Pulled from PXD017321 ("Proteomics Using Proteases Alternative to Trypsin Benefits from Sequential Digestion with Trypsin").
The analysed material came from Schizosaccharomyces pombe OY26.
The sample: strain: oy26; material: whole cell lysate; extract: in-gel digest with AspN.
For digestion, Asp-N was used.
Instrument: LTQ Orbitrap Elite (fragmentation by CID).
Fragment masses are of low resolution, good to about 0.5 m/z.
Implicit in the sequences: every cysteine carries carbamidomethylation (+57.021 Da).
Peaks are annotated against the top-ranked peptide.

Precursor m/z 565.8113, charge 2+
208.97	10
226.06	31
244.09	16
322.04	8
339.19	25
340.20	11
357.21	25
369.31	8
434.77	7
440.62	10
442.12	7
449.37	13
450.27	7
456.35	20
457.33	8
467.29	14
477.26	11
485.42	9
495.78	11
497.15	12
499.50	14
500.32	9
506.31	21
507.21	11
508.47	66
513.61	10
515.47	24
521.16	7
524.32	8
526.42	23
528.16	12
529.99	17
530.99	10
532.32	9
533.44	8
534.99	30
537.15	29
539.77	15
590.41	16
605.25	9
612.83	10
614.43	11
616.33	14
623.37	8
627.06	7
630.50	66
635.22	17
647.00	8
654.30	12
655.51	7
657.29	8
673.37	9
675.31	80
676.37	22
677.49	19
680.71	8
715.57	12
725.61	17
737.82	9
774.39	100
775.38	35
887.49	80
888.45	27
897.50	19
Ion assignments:
y6: 675.31
y7 +V: 774.39
y8 +L: 887.49
y9++ +K: 508.47
b2 +DK: 244.09
b3 +L: 357.21
b4 +V: 456.35
b8: 897.50
y6-H2O: 657.29
b2-H2O: 226.06
b3-H2O: 339.19
b4 isotope: 457.33
y6 isotope: 676.37
y7 isotope: 775.38
y8 isotope: 888.45
Ranked matches:
1. DKLVLRGDNT - very high
PTMs: none
Elemental formula: C47H83N15O17
Monoisotopic mass: 1129.6091 Da
Precursor error: -1.0 ppm
Intensity explained: 46%
Cleavages seen: 5 of 9
Source protein: Pentafunctional AROM polypeptide (aro1, Q9P7R0)
Position in protein: 1385-1394